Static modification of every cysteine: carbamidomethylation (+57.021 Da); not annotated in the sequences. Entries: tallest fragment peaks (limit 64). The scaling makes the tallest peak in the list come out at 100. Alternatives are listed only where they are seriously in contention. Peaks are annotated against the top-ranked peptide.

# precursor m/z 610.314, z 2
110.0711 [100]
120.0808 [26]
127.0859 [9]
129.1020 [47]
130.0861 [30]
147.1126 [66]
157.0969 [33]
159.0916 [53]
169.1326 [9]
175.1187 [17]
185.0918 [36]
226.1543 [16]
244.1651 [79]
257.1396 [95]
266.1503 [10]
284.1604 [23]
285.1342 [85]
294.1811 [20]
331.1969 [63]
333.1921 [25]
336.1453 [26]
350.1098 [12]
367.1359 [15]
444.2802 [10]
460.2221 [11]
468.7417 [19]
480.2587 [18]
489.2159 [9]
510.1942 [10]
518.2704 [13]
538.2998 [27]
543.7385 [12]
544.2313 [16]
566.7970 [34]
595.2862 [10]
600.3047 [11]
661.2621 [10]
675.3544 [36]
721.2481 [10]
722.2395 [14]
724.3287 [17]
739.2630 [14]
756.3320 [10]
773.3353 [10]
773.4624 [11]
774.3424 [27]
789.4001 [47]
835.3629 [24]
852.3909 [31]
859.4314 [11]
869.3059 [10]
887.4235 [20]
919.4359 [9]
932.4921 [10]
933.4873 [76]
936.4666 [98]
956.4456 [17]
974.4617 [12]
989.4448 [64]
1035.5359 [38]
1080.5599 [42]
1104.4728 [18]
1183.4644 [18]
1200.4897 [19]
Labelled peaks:
110.0711 → immonium H
120.0808 → immonium F
157.0969 → a2
175.1187 → y1
185.0918 → b2
266.1503 → b3-H2O
284.1604 → b3
460.2221 → y7-NH3^2
468.7417 → y7^2
518.2704 → y8^2
538.2998 → y4
566.7970 → y9^2
675.3544 → y5
789.4001 → y6
919.4359 → y7-NH3
936.4666 → y7
1035.5359 → y8
ID: SPVFNHSLYR
Chance of being right: 99%
Elemental formula: C56H82N16O15
Theoretical neutral mass: 1218.6146 Da
Intensity explained: 32%
Bonds covered: 7 of 9
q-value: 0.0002
Precursor neutral mass: 1218.613 Da
Stretches of unproven order: S7-Y9

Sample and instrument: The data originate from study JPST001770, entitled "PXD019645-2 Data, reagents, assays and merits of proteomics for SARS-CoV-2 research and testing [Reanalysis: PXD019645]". The protease here was trypsin. The instrument used was Orbitrap Fusion Lumos.